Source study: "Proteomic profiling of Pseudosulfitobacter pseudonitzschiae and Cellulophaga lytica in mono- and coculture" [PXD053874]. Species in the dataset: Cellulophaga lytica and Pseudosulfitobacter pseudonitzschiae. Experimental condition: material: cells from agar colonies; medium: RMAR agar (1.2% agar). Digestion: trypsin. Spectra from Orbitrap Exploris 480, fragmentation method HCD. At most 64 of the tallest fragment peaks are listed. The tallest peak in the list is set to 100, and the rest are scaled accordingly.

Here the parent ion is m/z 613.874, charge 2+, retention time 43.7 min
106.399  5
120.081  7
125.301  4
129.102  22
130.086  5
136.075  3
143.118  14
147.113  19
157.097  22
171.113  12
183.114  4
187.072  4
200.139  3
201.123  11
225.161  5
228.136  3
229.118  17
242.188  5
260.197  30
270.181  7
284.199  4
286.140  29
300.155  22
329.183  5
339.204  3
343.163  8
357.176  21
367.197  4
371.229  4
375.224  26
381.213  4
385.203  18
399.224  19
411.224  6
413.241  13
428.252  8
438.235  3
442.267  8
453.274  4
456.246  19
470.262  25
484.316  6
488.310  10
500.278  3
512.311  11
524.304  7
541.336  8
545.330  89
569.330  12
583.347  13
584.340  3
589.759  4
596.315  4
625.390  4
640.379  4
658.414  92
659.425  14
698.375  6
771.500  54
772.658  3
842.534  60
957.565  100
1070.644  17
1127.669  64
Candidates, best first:
* VGLDALIGIDLK (99%)
Formula: C56H99N13O17
Monoisotopic mass: 1225.7282 Da
Explained intensity: 81%
From protein: Putative outer membrane protein (Celly_1932, F0RD54)
Position in protein: 220-231
Taxon: Cellulophaga lytica
Neutral mass: 1225.733 Da
Fragment assignments: [(129.102, "a2"), (130.086, "y1-NH3"), (143.118, "internal-GL-CO"), (147.113, "y1"), (157.097, "b2"), (171.113, "internal-GL"), (187.072, "internal-DA"), (201.123, "internal-LD-CO"), (229.118, "internal-LD"), (242.188, "a3"), (260.197, "y2"), (270.181, "b3"), (284.199, "internal-LIG"), (286.140, "internal-GLD"), (300.155, "internal-LDA"), (357.176, "internal-GLDA"), (367.197, "b4-H2O"), (375.224, "y3"), (399.224, "internal-IGID"), (413.241, "internal-LDAL"), (428.252, "a5"), (438.235, "b5-H2O"), (456.246, "b5"), (488.310, "y4"), (541.336, "a6"), (545.330, "y5"), (569.330, "b6"), (658.414, "y6"), (771.500, "y7"), (842.534, "y8"), (957.565, "y9"), (1070.644, "y10"), (1127.669, "y11")]